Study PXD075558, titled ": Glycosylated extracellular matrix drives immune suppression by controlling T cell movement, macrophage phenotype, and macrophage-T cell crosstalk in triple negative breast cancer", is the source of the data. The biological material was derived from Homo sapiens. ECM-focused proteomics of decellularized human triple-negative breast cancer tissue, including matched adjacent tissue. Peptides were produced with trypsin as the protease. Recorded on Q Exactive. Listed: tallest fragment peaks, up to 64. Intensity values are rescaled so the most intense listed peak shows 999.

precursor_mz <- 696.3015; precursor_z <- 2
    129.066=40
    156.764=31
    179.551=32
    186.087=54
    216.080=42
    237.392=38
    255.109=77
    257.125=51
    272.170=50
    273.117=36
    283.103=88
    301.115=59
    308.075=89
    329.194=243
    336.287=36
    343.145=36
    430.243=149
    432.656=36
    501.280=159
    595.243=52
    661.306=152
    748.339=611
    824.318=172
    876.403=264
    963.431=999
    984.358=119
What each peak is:
- y2+, 272.170
- y3+, 329.194
- y4+, 430.243
- y5+, 501.280
- y6+, 661.306
- y7+, 748.339
- y8+, 876.403
- y9+, 963.431
- b4+, 301.115
- b4-H2O+, 283.103
- a4+, 273.117
- internal-AG, 129.066
- internal-GQ, 186.087
- internal-AGQ, 257.125
Candidate peptides:
1. GDAGQSQSC(cam)ATGPR, 99%
PTMs: carbamidomethylation on C9; Formula: C52H86N20O23S; Mass error: -0.8 ppm; Observed mass: 1390.588 Da